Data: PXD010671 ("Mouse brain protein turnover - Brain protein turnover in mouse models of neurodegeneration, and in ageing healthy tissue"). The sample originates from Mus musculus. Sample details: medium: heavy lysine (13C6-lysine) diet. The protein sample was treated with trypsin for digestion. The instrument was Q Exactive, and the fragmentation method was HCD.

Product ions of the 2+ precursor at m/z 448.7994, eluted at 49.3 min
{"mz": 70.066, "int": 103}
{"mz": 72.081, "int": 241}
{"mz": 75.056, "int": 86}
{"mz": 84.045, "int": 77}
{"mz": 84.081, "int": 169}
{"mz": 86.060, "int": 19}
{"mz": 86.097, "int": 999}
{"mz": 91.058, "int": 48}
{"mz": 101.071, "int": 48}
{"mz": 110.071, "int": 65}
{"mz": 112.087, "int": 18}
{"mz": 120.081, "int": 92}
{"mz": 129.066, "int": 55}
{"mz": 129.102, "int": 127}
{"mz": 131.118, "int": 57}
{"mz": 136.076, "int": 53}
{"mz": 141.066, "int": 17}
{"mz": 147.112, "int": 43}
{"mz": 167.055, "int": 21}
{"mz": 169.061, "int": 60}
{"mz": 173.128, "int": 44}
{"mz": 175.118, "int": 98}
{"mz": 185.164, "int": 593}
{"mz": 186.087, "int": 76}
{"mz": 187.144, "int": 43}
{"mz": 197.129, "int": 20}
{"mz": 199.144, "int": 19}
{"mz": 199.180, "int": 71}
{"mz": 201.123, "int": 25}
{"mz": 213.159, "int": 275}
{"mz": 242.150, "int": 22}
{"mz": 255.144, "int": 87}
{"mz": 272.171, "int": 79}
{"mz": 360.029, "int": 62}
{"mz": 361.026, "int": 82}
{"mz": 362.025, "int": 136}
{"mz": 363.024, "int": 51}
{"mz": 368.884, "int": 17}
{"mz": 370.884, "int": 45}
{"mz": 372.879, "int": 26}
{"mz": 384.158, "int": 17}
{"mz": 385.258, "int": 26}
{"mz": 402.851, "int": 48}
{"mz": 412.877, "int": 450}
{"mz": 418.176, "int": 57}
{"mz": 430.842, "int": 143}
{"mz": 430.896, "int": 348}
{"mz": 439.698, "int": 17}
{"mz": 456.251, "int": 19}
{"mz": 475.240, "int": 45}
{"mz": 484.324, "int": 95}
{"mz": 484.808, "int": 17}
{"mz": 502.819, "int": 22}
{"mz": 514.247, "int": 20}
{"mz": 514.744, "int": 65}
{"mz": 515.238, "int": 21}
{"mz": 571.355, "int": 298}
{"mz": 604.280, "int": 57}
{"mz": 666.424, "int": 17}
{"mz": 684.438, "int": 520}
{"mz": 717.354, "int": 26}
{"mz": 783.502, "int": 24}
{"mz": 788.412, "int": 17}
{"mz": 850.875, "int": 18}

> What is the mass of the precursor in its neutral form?
The calculation (m/z − 1.00728) × 2 returns 895.584 Da.

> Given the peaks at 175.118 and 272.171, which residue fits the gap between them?
The two peaks differ by 97.053; this matches proline (P), residue mass 97.053.

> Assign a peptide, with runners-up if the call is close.
LVLSVLPR
Posterior probability: 99%

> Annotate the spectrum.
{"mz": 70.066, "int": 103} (Imm-P)
{"mz": 72.081, "int": 241} (Imm-V)
{"mz": 75.056, "int": 86} (none)
{"mz": 84.045, "int": 77} (none)
{"mz": 84.081, "int": 169} (none)
{"mz": 86.060, "int": 19} (none)
{"mz": 86.097, "int": 999} (Imm-L/I)
{"mz": 91.058, "int": 48} (none)
{"mz": 101.071, "int": 48} (none)
{"mz": 110.071, "int": 65} (none)
{"mz": 112.087, "int": 18} (Imm-R-NH3)
{"mz": 120.081, "int": 92} (none)
{"mz": 129.066, "int": 55} (none)
{"mz": 129.102, "int": 127} (none)
{"mz": 131.118, "int": 57} (none)
{"mz": 136.076, "int": 53} (none)
{"mz": 141.066, "int": 17} (none)
{"mz": 147.112, "int": 43} (none)
{"mz": 167.055, "int": 21} (none)
{"mz": 169.061, "int": 60} (none)
{"mz": 173.128, "int": 44} (internal LS-CO)
{"mz": 175.118, "int": 98} (y_1)
{"mz": 185.164, "int": 593} (a_2)
{"mz": 186.087, "int": 76} (none)
{"mz": 187.144, "int": 43} (none)
{"mz": 197.129, "int": 20} (none)
{"mz": 199.144, "int": 19} (none)
{"mz": 199.180, "int": 71} (none)
{"mz": 201.123, "int": 25} (internal LS)
{"mz": 213.159, "int": 275} (b_2)
{"mz": 242.150, "int": 22} (none)
{"mz": 255.144, "int": 87} (y_2-NH3)
{"mz": 272.171, "int": 79} (y_2)
{"mz": 360.029, "int": 62} (none)
{"mz": 361.026, "int": 82} (none)
{"mz": 362.025, "int": 136} (none)
{"mz": 363.024, "int": 51} (none)
{"mz": 368.884, "int": 17} (none)
{"mz": 370.884, "int": 45} (none)
{"mz": 372.879, "int": 26} (none)
{"mz": 384.158, "int": 17} (none)
{"mz": 385.258, "int": 26} (y_3)
{"mz": 402.851, "int": 48} (none)
{"mz": 412.877, "int": 450} (none)
{"mz": 418.176, "int": 57} (none)
{"mz": 430.842, "int": 143} (none)
{"mz": 430.896, "int": 348} (none)
{"mz": 439.698, "int": 17} (none)
{"mz": 456.251, "int": 19} (none)
{"mz": 475.240, "int": 45} (none)
{"mz": 484.324, "int": 95} (y_4)
{"mz": 484.808, "int": 17} (none)
{"mz": 502.819, "int": 22} (none)
{"mz": 514.247, "int": 20} (none)
{"mz": 514.744, "int": 65} (none)
{"mz": 515.238, "int": 21} (none)
{"mz": 571.355, "int": 298} (y_5)
{"mz": 604.280, "int": 57} (none)
{"mz": 666.424, "int": 17} (y_6-H2O)
{"mz": 684.438, "int": 520} (y_6)
{"mz": 717.354, "int": 26} (none)
{"mz": 783.502, "int": 24} (y_7)
{"mz": 788.412, "int": 17} (none)
{"mz": 850.875, "int": 18} (none)

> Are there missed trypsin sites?
The peptide contains none.

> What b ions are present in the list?
b2.